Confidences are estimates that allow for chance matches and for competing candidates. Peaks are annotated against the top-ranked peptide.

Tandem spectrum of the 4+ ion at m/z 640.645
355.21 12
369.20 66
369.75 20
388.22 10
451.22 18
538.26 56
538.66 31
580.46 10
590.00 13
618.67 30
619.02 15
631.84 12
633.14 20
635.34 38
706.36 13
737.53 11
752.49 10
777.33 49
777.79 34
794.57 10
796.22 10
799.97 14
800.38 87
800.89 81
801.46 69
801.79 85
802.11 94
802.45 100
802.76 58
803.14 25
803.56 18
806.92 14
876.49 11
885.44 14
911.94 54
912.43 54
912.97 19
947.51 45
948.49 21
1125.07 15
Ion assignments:
ion	m/z
b1++	369.20
y1	451.22
y2	538.26
b7+++	538.66
b9+++	590.00
b10+++	618.67
y3	635.34
y4	706.36
b1	737.53
y10++	777.33
b7++	806.92
y13++	911.94
y7	947.51
y7 isotope	948.49
Possible sequences:
- [TMTpro]-K[TMTpro]PATSSK[TMTpro]PGSAPSK[TMTpro] [99%]
PTMs: a TMTpro tag on the N-terminus, a TMTpro tag on K1, a TMTpro tag on K7 and a TMTpro tag on K14
Molecular formula: C89[13C]28H199N21[15N]8O32
Theoretical neutral mass: 2558.5538 Da
Backbone bonds with an ion: 8 of 13
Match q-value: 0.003
Protein: Zinc finger CCCH domain-containing protein 3 (ZC3H3, Q8IXZ2)
Protein positions: 363-376
Organism: Homo sapiens
Residues the ladder does not order: P2-T4, S5-K7, P8-G9

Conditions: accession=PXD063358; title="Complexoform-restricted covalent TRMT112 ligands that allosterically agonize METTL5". The sample material stems from Homo sapiens. The sample: strain: Ramos; material: cells; extract: streptavidin enrichment of probe-labelled proteins (protein-directed ABPP); method: TMT multiplex, MS3, Orbitrap; multiplexed conditions: DMSO or competitors FWG-1A, FWG-1B, FWG-2A, FWG-2B (50 µM, 3 h) followed by alkyne probes FWG-3A, FWG-3B, FWG-4A, FWG-4B (10 µM, 1 h); fraction: 01. Enzyme used for proteolysis: trypsin. Which fragmentation method? CID. Low-resolution MS/MS; allow 0.5 m/z on fragment masses.